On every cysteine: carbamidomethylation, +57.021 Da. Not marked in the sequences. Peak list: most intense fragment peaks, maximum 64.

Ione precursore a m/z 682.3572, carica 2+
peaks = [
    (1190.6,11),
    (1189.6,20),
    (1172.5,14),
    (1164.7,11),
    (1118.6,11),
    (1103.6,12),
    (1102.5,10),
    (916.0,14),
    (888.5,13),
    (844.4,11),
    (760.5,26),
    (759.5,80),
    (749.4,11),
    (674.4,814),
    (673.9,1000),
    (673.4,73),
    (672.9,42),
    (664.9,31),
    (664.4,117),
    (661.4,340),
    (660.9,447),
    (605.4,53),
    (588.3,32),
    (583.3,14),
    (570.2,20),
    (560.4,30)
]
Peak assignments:
560.4,y6+
759.5,y8+
605.4,b4+
1118.6,b10+
1189.6,b11+
588.3,b4-NH3+
673.4,prec-H2O++
760.5,y8+ isotope
1190.6,b11+ isotope
Call: [Carbamyl]-RYLEAQGVSAAR (0.70)
Precursor neutral mass: 1362.700 Da

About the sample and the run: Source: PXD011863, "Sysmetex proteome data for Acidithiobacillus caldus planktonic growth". Organism of origin: Acidithiobacillus caldus. Conditions of this sample: material: planktonic cells. enzyme=trypsin. The mass spectrometer used for acquisition was LTQ Orbitrap Elite. Fragment masses are of low resolution, good to about 0.5 m/z.